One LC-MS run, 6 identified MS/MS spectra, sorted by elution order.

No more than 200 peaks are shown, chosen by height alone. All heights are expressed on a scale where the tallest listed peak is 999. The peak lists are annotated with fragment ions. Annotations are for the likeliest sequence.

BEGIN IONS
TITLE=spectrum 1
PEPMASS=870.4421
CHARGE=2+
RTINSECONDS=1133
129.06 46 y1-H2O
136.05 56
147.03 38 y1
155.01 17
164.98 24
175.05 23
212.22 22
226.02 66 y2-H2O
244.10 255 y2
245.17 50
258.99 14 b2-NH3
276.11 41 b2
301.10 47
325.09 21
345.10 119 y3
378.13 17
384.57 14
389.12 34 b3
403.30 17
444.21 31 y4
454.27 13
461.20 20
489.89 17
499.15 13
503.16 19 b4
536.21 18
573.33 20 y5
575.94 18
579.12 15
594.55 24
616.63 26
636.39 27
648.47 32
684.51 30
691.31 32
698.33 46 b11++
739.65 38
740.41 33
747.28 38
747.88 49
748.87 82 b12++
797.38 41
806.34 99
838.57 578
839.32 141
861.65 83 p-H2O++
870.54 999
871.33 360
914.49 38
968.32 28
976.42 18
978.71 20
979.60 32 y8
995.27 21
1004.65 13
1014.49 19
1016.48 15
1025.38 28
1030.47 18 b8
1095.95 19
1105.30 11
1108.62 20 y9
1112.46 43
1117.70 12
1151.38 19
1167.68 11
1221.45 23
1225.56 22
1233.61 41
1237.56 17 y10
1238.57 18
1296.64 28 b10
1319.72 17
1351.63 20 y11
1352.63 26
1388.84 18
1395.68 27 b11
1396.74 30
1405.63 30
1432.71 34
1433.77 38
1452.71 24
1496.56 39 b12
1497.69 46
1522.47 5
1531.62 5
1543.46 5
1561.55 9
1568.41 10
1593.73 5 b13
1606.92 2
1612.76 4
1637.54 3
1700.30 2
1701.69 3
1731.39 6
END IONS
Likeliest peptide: M(+15.99)QLNEELRHEVTPK 0.99

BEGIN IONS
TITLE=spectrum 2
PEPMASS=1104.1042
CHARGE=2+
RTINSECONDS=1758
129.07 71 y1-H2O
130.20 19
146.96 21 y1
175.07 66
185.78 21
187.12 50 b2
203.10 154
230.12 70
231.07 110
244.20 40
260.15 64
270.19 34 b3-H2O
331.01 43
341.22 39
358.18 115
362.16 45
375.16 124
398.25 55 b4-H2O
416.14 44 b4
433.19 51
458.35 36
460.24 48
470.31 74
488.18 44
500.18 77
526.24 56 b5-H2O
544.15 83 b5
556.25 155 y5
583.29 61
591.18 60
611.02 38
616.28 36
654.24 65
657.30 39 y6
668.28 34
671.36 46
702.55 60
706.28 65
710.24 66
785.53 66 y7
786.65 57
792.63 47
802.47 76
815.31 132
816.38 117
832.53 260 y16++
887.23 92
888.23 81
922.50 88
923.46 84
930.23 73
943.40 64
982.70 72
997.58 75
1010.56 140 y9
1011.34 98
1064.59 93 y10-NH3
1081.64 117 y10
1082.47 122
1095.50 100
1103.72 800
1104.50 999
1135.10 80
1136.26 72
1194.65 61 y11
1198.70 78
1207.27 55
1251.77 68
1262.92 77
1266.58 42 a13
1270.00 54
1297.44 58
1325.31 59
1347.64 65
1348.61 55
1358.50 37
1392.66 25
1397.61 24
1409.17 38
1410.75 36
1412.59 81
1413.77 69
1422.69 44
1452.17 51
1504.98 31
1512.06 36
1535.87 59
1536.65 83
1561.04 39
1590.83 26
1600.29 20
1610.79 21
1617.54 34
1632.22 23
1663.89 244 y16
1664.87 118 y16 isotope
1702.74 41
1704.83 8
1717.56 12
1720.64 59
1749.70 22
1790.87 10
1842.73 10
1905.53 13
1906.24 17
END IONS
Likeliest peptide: SVTQQPGSEVIAPQKTPAQLK 0.99

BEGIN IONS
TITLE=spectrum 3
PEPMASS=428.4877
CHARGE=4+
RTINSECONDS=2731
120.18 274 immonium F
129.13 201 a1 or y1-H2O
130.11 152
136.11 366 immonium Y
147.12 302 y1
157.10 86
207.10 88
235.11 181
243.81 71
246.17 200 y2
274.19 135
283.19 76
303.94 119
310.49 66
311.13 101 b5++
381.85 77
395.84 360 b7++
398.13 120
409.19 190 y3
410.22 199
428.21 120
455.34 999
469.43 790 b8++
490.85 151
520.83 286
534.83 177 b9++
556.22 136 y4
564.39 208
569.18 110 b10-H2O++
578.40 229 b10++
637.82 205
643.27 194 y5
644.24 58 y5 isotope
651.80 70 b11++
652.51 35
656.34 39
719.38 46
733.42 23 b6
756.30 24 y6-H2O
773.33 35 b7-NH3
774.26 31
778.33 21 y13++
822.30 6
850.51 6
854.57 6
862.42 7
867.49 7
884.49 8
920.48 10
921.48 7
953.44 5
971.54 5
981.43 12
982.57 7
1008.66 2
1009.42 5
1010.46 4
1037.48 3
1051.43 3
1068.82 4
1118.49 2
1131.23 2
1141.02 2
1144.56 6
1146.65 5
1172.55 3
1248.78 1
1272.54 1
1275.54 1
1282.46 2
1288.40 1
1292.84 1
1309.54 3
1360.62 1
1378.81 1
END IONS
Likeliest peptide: RHGIRLGFMSFYVK 0.99

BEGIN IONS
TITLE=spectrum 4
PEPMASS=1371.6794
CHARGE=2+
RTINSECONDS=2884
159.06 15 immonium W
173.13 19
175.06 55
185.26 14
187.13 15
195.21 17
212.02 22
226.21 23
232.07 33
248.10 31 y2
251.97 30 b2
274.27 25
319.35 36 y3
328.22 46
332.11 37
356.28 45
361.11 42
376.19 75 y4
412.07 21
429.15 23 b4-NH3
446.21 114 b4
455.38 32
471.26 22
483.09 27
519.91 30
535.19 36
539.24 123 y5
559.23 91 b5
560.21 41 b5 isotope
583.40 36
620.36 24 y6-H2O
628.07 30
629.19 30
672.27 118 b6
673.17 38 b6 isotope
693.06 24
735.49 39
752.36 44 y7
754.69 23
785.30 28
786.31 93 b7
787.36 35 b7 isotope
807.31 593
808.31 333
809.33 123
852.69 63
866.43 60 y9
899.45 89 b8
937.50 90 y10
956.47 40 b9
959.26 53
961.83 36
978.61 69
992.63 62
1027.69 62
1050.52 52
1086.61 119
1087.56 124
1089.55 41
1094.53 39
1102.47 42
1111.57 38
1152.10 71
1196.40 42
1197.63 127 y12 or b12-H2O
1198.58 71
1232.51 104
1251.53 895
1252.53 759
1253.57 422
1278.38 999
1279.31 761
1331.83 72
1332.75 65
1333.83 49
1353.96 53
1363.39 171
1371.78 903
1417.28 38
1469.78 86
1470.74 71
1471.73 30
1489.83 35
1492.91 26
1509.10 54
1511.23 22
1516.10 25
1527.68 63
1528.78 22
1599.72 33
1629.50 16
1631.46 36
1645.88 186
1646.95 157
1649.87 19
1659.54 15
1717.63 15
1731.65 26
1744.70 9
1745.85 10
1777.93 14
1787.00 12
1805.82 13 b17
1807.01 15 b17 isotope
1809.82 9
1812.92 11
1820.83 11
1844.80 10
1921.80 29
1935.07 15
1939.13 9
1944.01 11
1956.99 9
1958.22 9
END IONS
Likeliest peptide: NHGHIINIGSTAGSWPYAGGNVYGATK 0.99

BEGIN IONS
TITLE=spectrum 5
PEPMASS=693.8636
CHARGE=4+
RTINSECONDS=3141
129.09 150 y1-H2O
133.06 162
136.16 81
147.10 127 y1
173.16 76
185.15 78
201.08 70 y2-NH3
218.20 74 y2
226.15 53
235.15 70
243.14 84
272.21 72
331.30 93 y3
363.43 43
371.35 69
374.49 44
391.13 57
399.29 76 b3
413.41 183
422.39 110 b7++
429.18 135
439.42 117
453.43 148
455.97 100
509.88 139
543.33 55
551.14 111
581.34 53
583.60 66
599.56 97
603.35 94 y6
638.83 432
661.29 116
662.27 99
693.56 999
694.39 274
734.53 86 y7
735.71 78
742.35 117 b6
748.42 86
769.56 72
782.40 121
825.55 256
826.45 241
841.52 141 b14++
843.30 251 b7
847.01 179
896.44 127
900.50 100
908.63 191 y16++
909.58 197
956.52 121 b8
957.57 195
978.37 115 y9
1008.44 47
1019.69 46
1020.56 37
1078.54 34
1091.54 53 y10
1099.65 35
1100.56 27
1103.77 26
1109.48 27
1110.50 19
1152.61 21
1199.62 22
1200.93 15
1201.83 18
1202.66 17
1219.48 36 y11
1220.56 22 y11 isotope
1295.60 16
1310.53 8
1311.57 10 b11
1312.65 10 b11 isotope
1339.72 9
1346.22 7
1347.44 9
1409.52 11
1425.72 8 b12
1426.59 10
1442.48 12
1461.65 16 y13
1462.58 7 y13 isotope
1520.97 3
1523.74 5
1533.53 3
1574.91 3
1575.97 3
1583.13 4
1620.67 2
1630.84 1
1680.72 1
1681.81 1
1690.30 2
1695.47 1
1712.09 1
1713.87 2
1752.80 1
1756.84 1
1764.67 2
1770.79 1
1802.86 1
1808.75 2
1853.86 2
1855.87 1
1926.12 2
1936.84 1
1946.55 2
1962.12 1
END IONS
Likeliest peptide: LRETQNTLNQLNKQIDEMNASIAK 0.98

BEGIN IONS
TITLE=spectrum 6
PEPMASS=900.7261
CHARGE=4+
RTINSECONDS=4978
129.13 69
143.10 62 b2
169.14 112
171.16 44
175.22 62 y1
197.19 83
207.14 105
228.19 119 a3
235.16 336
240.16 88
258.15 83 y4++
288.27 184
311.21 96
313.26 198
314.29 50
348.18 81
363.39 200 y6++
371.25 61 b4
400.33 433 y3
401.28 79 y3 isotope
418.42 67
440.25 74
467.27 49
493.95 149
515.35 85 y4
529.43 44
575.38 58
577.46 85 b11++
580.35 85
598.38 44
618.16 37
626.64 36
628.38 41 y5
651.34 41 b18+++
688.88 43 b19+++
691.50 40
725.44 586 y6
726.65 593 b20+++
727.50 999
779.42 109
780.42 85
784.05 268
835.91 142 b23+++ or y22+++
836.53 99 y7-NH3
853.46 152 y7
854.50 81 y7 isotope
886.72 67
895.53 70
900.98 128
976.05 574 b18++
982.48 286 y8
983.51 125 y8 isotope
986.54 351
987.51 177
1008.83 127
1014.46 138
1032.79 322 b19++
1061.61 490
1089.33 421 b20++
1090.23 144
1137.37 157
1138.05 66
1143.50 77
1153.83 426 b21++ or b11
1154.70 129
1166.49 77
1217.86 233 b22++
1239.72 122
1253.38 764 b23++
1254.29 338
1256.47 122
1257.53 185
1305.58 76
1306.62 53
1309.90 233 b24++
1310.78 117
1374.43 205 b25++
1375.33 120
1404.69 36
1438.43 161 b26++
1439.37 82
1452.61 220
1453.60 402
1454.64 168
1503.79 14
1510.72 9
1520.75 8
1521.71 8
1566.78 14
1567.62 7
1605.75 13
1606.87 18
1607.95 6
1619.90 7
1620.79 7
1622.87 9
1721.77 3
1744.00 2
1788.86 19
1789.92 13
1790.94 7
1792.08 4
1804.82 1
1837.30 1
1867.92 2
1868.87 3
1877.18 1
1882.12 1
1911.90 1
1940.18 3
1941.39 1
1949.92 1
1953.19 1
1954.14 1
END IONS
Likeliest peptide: AAIDQQLREAGVEEQGRVLIEQAIEQPLDPQR 0.98

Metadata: enzyme=trypsin. Fragment spectra were generated by HCD and measured on Orbitrap Fusion. Fragment m/z values are accurate only to about 0.5.